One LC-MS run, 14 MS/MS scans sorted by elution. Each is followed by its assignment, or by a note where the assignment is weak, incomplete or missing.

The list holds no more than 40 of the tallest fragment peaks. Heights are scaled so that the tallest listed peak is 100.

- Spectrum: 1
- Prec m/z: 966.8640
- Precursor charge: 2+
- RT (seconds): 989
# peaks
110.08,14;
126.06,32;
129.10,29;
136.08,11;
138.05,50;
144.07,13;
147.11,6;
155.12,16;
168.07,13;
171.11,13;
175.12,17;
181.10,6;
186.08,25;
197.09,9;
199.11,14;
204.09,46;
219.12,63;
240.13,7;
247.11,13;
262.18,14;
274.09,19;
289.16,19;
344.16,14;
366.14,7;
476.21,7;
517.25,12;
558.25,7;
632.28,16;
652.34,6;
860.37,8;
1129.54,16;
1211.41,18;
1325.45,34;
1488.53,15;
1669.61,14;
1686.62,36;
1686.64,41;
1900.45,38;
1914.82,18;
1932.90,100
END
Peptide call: M(+15.99)VPTYNSC(+45.99)N(+0.98)NNN(+0.98)NNNR, likely, 65%; else M(+15.99)VPTYNSC(+45.99)NNN(+0.98)N(+0.98)NNNR, long shot, 10%; else M(+15.99)VPTYNSC(+45.99)N(+0.98)N(+0.98)NNNNNR, long shot, 5%
The fragments leave the site open.
Precursor neutral mass: 1931.713 Da
Ions assigned for the leading candidate:
y1: 175.12
y2: 289.16
y4: 517.25
y5: 632.28
y7: 860.37
y10: 1211.41
y11: 1325.45
y12: 1488.53
y14: 1686.62
b2: 247.11
b3: 344.16
y14-NH3: 1669.61
a2: 219.12
int(PTYN): 476.21
imm(Y): 136.08

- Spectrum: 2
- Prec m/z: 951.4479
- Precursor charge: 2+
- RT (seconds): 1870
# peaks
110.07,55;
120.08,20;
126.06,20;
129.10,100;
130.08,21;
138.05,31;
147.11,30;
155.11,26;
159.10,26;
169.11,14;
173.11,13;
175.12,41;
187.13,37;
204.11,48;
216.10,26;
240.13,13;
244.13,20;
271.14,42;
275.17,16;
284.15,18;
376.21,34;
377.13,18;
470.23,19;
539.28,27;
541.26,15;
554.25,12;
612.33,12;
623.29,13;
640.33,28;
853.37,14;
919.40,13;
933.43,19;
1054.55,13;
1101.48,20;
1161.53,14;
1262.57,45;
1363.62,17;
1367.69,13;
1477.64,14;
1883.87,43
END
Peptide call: none found
Precursor neutral mass: 1900.881 Da

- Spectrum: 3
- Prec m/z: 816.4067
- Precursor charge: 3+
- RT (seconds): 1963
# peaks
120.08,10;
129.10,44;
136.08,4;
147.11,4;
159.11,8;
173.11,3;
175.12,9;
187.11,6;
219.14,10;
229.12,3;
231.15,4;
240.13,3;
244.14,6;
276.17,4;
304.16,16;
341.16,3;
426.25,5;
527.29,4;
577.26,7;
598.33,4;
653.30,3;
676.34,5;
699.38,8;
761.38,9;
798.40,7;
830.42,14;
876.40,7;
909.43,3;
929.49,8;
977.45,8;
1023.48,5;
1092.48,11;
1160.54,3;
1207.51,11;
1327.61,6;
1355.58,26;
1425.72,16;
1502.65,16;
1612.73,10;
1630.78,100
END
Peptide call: ADDKFMSVKPN(+0.98)GQVVMTATPPGR, very likely, 85%
Explained intensity: 19%
Bond coverage: 9 of 22
Precursor neutral mass: 2446.198 Da
Ions assigned:
y1: 175.12
y4: 426.25
y5: 527.29
y6: 598.33
y7: 699.38
y8: 830.42
y9: 929.49
y14: 1425.72
b5: 577.26
imm(F): 120.08

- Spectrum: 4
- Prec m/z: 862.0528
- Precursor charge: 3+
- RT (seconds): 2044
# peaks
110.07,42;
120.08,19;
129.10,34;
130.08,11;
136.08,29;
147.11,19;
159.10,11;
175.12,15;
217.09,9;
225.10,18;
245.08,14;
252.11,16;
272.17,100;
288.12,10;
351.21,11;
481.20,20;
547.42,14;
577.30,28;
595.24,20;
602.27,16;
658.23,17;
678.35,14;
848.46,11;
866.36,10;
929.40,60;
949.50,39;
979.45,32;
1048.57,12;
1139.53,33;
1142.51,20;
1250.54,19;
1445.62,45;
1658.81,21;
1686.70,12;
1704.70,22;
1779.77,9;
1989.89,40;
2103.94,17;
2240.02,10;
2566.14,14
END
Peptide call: GTDSGREYLYSTDPLPN(+0.98)ESNDPR, toss-up, 45%; else GTDSGREYLYSTDPLPNESN(+0.98)DPR, toss-up, 40%
The fragments leave the site open.
Precursor neutral mass: 2583.137 Da
Ions assigned for the leading candidate:
y1: 175.12
y2: 272.17
y8: 929.40
y10: 1139.53
b8: 866.36
b9: 979.45
b10: 1142.51
b13: 1445.62
int(PN(+0.98)ESND): 658.23
imm(Y): 136.08

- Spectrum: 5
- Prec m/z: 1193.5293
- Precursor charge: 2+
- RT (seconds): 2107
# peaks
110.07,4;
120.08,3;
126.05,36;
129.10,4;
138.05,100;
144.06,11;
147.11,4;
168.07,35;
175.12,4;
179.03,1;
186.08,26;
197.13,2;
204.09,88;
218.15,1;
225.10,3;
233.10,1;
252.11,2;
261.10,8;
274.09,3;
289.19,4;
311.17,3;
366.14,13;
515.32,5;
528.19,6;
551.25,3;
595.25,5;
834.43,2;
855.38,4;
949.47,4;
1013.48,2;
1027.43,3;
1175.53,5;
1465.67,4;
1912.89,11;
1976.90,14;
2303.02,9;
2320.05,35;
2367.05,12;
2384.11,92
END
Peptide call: MEFPVNHGDTKDDSFIM(+15.99)DAAK via the M+2 peak, very likely, 90%
Explained intensity: 8%
Bond coverage: 7 of 20
Precursor neutral mass: 2385.044 Da (M+2 peak)
Ions assigned:
y1: 147.11
y2: 218.15
y3: 289.19
y5: 551.25
y18: 1976.90
b7: 855.38
b9: 1027.43
y1-H2O: 129.10
y14-CH4SO: 1465.67
a2: 233.10
imm(H): 110.07
imm(F): 120.08

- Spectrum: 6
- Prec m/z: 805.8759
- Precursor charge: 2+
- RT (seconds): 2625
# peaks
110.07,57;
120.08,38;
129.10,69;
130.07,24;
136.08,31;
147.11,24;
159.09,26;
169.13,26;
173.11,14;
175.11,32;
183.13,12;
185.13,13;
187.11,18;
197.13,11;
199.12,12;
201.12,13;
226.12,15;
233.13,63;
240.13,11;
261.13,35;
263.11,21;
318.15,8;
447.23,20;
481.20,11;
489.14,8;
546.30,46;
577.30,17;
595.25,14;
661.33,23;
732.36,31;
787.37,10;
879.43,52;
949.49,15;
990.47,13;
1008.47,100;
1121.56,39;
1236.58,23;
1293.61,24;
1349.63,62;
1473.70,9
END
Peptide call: M(+15.99)LGGN(+0.98)IEFADVGSQR, near certain, 98%
Explained intensity: 47%
Bond coverage: 10 of 14
Precursor neutral mass: 1609.737 Da
Ions assigned:
y4: 447.23
y5: 546.30
y6: 661.33
y7: 732.36
y8: 879.43
y9: 1008.47
y10: 1121.56
y11: 1236.58
y12: 1293.61
b2: 261.13
b3: 318.15
y9-H2O: 990.47
a2: 233.13
imm(F): 120.08

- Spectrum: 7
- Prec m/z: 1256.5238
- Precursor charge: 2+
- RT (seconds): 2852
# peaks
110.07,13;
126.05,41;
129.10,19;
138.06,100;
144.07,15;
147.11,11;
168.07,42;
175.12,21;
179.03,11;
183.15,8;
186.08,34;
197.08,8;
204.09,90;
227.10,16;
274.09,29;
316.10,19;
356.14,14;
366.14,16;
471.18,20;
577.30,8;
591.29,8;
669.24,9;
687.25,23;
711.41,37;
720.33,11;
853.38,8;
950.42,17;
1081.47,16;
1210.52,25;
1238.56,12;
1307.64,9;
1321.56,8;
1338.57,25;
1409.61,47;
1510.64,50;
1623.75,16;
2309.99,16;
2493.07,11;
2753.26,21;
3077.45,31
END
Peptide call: EAPEEDTDLTAQEMTEEEWTR via the M+2 peak, near certain, 99%
Explained intensity: 32%
Bond coverage: 11 of 20
Precursor neutral mass: 2511.033 Da (M+2 peak)
Ions assigned:
y1: 175.12
y4: 591.29
y5: 720.33
y7: 950.42
y8: 1081.47
y9: 1210.52
y10: 1338.57
y11: 1409.61
y12: 1510.64
y13: 1623.75
y19: 2309.99
int(PEED): 471.18
int(PEEDTD): 687.25

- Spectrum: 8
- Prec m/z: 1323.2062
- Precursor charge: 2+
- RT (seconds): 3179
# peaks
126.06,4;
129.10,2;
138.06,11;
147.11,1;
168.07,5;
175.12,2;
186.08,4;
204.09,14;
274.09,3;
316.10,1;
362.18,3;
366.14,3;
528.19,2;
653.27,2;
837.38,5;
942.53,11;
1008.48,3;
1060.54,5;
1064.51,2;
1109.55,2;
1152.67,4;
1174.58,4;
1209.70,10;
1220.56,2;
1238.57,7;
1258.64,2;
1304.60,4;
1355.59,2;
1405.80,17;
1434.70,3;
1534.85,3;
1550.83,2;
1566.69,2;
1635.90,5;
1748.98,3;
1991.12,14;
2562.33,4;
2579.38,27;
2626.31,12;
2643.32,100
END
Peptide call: LYM(+15.99)NN(+0.98)NKLTEPVGPLPNTLQELK via the M+2 peak, likely, 75%; else LYM(+15.99)N(+0.98)NNKLTEPVGPLPNTLQELK via the M+2 peak, long shot, 10%
Precursor neutral mass: 2644.398 Da (M+2 peak)
Ions assigned for the leading candidate:
y1: 147.11
y8: 942.53
y10: 1152.67
y13: 1405.80
y14: 1534.85
y15: 1635.90
y16: 1748.98
y18: 1991.12
b5: 653.27
b8: 1008.48
b10: 1238.57
b12: 1434.70
y1-H2O: 129.10
b10-CH4SO: 1174.58
b10-H2O: 1220.56

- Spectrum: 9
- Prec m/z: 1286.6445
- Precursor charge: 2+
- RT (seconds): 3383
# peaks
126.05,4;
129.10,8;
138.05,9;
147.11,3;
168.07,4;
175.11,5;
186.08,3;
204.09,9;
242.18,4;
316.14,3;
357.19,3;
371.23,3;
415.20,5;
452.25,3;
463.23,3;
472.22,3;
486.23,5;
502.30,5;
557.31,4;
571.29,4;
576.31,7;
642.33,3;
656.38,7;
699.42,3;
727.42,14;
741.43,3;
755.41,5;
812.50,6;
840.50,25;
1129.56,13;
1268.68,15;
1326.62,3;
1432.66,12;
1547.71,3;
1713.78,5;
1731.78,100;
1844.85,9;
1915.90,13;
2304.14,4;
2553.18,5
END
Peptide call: LKEWVAIPSDSSEPQTWDEVVR via the M+1 peak, very likely, 90%
Explained intensity: 67%
Bond coverage: 9 of 21
Precursor neutral mass: 2571.274 Da (M+1 peak)
Ions assigned:
y4: 502.30
y9: 1129.56
y12: 1432.66
y13: 1547.71
y15: 1731.78
y16: 1844.85
y17: 1915.90
b3: 371.23
b4: 557.31
b5: 656.38
b6: 727.42
b7: 840.50
y15-H2O: 1713.78
a6: 699.42
a7: 812.50
int(WVA): 357.19
int(EWV): 415.20
int(EWVA): 486.23

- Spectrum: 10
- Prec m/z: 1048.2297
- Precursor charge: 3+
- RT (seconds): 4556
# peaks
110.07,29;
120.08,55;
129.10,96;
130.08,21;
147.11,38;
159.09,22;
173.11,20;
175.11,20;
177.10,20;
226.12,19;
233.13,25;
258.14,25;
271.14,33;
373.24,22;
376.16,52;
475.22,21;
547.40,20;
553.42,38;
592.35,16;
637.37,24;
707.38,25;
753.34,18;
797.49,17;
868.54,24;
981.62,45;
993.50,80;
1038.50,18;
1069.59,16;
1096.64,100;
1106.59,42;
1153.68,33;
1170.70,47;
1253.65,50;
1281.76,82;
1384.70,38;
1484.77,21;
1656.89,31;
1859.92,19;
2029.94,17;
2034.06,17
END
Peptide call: IVVDRITALDGKPYDVMFIGTENGFLQK via the M+3 peak, very likely, 90%
Explained intensity: 51%
Bond coverage: 13 of 27
Precursor neutral mass: 3141.667 Da (M+3 peak)
Ions assigned:
y1: 147.11
y5: 592.35
y9: 993.50
y10: 1106.59
y11: 1253.65
y12: 1384.70
b7: 797.49
b8: 868.54
b9: 981.62
b10: 1096.64
b11: 1153.68
b12: 1281.76
b15: 1656.89
b18: 2034.06
int(PYDV): 475.22
imm(F): 120.08

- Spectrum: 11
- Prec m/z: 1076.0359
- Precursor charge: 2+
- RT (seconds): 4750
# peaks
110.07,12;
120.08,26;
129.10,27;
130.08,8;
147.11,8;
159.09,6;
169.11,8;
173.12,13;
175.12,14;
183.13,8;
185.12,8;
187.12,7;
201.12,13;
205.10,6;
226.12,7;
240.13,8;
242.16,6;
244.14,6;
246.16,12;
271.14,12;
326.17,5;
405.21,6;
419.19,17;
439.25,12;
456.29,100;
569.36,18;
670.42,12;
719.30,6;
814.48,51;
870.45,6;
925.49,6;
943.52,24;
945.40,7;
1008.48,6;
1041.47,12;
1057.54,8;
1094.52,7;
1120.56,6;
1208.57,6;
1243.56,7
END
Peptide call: TVFGVDPDLIC(+47.98)EGSTIPIAR, toss-up, 40%
Precursor neutral mass: 2150.057 Da
Ions assigned:
y1: 175.12
y2: 246.16
y4: 456.29
y6: 670.42
y8: 814.48
y9: 943.52
y10: 1094.52
b2: 201.12
b4: 405.21
int(FG): 205.10
int(PDL): 326.17
int(FGVD): 419.19
int(PDLIC(+47.98)E): 719.30
imm(F): 120.08

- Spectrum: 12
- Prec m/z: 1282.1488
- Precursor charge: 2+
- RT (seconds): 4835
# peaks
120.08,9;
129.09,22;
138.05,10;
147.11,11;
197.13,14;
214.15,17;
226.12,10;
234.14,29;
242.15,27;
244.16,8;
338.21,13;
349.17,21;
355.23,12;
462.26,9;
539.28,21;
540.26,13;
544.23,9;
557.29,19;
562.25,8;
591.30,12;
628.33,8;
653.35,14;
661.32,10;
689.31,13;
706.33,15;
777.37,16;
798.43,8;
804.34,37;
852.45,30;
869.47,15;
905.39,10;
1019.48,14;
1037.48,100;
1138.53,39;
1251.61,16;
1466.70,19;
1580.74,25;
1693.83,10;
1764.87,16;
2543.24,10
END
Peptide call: QLLSDLQALNSQLTPYADELN(+0.98)SK via the M+1 peak, very likely, 90%
Explained intensity: 74%
Bond coverage: 17 of 22
Precursor neutral mass: 2562.283 Da (M+1 peak)
Ions assigned:
y1: 147.11
y2: 234.14
y3: 349.17
y4: 462.26
y5: 591.30
y6: 706.33
y7: 777.37
y9: 1037.48
y10: 1138.53
y11: 1251.61
y13: 1466.70
y14: 1580.74
y15: 1693.83
y16: 1764.87
b2: 242.15
b3: 355.23
b5: 557.29
b7: 798.43
b8: 869.47
y9-H2O: 1019.48
b3-NH3: 338.21
b5-NH3: 540.26
b6-NH3: 653.35
b8-NH3: 852.45
a2: 214.15
int(PYADEL): 689.31

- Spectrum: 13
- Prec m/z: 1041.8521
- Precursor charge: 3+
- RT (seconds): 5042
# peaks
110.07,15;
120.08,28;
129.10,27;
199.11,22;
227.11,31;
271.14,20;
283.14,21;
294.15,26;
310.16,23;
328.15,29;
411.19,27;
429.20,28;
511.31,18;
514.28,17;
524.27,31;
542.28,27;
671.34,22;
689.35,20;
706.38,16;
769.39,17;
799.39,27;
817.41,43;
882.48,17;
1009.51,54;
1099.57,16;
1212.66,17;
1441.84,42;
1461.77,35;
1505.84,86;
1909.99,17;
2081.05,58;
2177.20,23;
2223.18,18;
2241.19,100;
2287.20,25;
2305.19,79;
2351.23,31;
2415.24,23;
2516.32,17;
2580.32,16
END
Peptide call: TPETLFQPSN(+0.98)IGMEAPGIDKLLFNTIM(+15.99)K via the M+1 peak, toss-up, 60%; else TPETLFQ(+0.98)PSNIGMEAPGIDKLLFNTIM(+15.99)K via the M+1 peak, long shot, 20%
Precursor neutral mass: 3122.534 Da (M+1 peak)
Ions assigned for the leading candidate:
y2: 294.15
y6: 769.39
y7: 882.48
y13: 1505.84
b3: 328.15
b4: 429.20
b5: 542.28
b6: 689.35
b7: 817.41
y13-CH4SO: 1441.84
b5-H2O: 524.27
b6-H2O: 671.34
imm(F): 120.08

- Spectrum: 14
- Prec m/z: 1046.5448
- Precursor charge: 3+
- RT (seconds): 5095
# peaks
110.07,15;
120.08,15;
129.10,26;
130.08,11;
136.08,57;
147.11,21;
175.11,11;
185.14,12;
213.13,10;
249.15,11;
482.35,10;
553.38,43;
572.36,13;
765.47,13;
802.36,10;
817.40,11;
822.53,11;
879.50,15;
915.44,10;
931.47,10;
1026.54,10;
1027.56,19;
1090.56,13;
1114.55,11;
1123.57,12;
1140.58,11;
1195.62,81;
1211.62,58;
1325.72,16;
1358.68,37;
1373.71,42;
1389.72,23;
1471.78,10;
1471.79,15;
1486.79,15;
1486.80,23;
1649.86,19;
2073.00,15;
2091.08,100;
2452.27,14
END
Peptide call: RLVLAPDNM(+15.99)NAYLYLGAEYMHIIQALK via the M+1 peak, very likely, 85%; else RLVLAPDNMNAYLYLGAEYM(+15.99)HIIQALK via the M+1 peak, long shot, 10%
The fragments leave the site open.
Explained intensity: 45%
Bond coverage: 13 of 26
Precursor neutral mass: 3136.613 Da (M+1 peak)
Ions assigned for the leading candidate:
y1: 147.11
y7: 822.53
y12: 1373.71
y13: 1486.80
y14: 1649.86
b3²⁺: 185.14
b4: 482.35
b5: 553.38
b7: 765.47
b8: 879.50
b9: 1026.54
b10: 1140.58
b11: 1211.62
b10-NH3: 1123.57
b14-NH3²⁺: 817.40
b26-H2O²⁺: 1486.79
imm(H): 110.07
imm(Y): 136.08

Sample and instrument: Sample origin: Acipenser baerii. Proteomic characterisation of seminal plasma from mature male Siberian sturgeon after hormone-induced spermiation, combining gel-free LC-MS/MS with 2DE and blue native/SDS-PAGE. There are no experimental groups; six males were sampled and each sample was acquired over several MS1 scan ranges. Seminal plasma by double centrifugation, 3 kDa concentration; TCEP reduction, MMTS alkylation, trypsin digestion, HLB desalting; Evosep One with C18 column, Orbitrap Exploris 480 DDA HCD, four MS1 ranges (350-600, 600-800, 800-1400, 350-1400 m/z). Peptides were generated by digestion with trypsin. Note that the instrument was Orbitrap Exploris 480.